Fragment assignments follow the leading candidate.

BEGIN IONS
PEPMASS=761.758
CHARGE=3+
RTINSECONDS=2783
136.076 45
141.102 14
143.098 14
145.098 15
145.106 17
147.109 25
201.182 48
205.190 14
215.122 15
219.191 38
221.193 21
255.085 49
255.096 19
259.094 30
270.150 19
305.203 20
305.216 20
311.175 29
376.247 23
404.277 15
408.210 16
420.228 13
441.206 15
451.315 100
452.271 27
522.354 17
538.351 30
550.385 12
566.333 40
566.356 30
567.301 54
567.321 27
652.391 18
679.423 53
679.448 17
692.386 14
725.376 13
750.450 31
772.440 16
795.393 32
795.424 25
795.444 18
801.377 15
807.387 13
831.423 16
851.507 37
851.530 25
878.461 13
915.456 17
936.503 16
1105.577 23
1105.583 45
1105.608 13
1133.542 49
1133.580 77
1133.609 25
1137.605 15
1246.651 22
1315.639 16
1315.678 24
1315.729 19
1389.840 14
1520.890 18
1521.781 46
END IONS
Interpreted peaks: y1 = 451.32, y2 = 566.33, y3 = 679.42, y4 = 750.45, y5 = 851.51, b1 = 452.27, b2 = 567.30, b4 = 795.42, b8 = 1133.58, b9 = 1246.65, b10-H2O = 1315.68, a3 = 652.39, a8 = 1105.58
Putative peptide: [iTRAQ8plex]-FDIDAN[Ammonia-loss]GILSVTAIDK[iTRAQ8plex]
Confidence: moderate
Neutral mass: 2282.252 Da

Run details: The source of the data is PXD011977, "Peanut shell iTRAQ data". Sample: Arachis hypogaea. Proteins were cut into peptides with trypsin. The measurements were made on TripleTOF 5600.